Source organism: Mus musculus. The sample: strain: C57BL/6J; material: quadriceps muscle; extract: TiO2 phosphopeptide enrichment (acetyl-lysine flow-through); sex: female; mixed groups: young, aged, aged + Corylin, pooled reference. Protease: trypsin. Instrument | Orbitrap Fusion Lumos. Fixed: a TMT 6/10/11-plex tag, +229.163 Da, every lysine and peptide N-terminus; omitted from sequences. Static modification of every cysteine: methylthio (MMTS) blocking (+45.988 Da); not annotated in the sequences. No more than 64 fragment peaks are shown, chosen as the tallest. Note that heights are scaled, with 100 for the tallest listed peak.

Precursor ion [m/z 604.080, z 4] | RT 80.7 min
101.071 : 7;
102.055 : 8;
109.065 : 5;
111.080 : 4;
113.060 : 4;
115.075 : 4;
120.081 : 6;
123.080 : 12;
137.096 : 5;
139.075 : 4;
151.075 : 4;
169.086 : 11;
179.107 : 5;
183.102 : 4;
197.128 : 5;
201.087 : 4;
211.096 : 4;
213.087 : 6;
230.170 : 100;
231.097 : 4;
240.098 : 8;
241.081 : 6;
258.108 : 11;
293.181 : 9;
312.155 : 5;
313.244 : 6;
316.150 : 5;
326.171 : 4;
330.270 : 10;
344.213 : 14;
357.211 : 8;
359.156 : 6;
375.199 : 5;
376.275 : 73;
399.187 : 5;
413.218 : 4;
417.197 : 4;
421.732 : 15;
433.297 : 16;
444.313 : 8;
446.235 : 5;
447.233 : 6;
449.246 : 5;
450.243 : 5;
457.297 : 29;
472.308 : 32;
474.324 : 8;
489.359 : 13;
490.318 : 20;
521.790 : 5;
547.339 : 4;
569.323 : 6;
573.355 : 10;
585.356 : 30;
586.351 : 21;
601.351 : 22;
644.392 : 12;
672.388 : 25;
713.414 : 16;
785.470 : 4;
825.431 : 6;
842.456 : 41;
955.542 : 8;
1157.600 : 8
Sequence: NLQQEISDLTEQIAE(-h2o)GGK
Confidence in the match: 90%
PTMs: dehydration on E15
Intensity explained: 66%
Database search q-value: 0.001
Order not fixed by the main ion series: S7-D8, L9-T10, E11-Q12
Identified fragments:
101.071 : 7 "Imm-Q";
102.055 : 8 "Imm-E";
109.065 : 5 "?";
111.080 : 4 "?";
113.060 : 4 "?";
115.075 : 4 "?";
120.081 : 6 "?";
123.080 : 12 "?";
137.096 : 5 "?";
139.075 : 4 "?";
151.075 : 4 "?";
169.086 : 11 "?";
179.107 : 5 "?";
183.102 : 4 "?";
197.128 : 5 "?";
201.087 : 4 "?";
211.096 : 4 "?";
213.087 : 6 "int TE-H2O";
230.170 : 100 "intact tag";
231.097 : 4 "int TE";
240.098 : 8 "int AE(-h2o)G";
241.081 : 6 "?";
258.108 : 11 "int QE";
293.181 : 9 "?";
312.155 : 5 "?";
313.244 : 6 "?";
316.150 : 5 "int ISD";
326.171 : 4 "?";
330.270 : 10 "?";
344.213 : 14 "b1";
357.211 : 8 "?";
359.156 : 6 "int TEQ";
375.199 : 5 "?";
376.275 : 73 "y1";
399.187 : 5 "?";
413.218 : 4 "?";
417.197 : 4 "int SDLT";
421.732 : 15 "?";
433.297 : 16 "y2";
444.313 : 8 "?";
446.235 : 5 "?";
447.233 : 6 "?";
449.246 : 5 "?";
450.243 : 5 "?";
457.297 : 29 "b2";
472.308 : 32 "y3-H2O";
474.324 : 8 "?";
489.359 : 13 "?";
490.318 : 20 "y3";
521.790 : 5 "y8++";
547.339 : 4 "?";
569.323 : 6 "?";
573.355 : 10 "?";
585.356 : 30 "b3";
586.351 : 21 "?";
601.351 : 22 "y4";
644.392 : 12 "?";
672.388 : 25 "y5";
713.414 : 16 "b4";
785.470 : 4 "y6";
825.431 : 6 "b5-NH3";
842.456 : 41 "b5";
955.542 : 8 "b6";
1157.600 : 8 "b8"